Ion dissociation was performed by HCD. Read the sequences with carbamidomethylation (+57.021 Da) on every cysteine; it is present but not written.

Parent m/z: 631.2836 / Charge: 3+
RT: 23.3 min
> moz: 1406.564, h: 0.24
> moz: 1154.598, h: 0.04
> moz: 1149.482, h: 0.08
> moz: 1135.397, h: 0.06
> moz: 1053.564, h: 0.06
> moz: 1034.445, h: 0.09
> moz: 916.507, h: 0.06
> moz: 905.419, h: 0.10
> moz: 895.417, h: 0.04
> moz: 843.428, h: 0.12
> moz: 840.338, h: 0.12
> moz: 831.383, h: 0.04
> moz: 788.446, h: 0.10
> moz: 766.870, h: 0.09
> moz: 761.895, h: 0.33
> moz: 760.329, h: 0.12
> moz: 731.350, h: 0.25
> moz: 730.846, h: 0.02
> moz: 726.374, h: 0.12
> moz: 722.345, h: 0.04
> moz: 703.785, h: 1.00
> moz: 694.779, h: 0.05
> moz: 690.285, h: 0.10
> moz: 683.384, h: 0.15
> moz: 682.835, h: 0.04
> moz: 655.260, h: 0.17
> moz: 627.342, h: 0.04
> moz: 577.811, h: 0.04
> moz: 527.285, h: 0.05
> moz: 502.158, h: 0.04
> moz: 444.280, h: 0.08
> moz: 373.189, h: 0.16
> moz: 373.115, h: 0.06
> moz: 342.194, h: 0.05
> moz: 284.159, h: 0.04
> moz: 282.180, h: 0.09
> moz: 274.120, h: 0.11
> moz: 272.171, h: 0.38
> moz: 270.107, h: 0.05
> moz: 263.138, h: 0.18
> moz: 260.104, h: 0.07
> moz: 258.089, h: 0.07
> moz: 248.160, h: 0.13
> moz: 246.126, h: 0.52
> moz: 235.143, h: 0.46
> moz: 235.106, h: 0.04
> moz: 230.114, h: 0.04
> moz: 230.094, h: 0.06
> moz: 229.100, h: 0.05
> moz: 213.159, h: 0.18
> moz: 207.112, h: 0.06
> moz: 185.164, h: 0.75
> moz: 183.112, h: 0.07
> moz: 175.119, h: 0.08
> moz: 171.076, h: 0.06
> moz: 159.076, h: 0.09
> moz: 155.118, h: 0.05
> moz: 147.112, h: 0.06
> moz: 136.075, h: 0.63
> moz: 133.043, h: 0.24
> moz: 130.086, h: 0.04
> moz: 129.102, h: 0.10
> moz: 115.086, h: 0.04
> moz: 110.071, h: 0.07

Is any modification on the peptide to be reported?
No, none to report.

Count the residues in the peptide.
15 amino acid residues.

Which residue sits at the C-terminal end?
Arginine, written R.

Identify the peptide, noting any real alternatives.
* LVCLPCDESKCEEPR | 99%

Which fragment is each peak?
133.04 -> imm C(cam); 175.12 -> y(1); 185.16 -> a(2); 213.16 -> b(2); 230.09 -> PC-CO internal; 246.13 -> CL-CO internal; 258.09 -> PC internal; 260.10 -> VC internal; 272.17 -> y(2); 274.12 -> CL internal; 373.12 -> PCD internal; 373.19 -> b(3); 502.16 -> PCDE internal; 655.26 -> y(10)++; 690.29 -> y(5); 694.78 -> y(11)-H2O++; 703.79 -> y(11)++; 760.33 -> y(12)++; 840.34 -> y(13)++; 905.42 -> y(7); 1034.45 -> y(8); 1149.48 -> y(9); 1406.56 -> y(11)

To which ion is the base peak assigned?
The signal at m/z 703.785 is annotated y(11)++: the last 11 residues (PCDESKCEEPR), charge 2+.

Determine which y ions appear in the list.
y1, y2, y5, y7, y8, y9, y10, y11, y12 and y13.

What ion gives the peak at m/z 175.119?
Ion y(1) is the peak at m/z 175.119: the last residue (R), charge 1+.

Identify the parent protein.
Cysteine-rich motor neuron 1 protein (CRIM1, Q9NZV1), residues 35 to 49.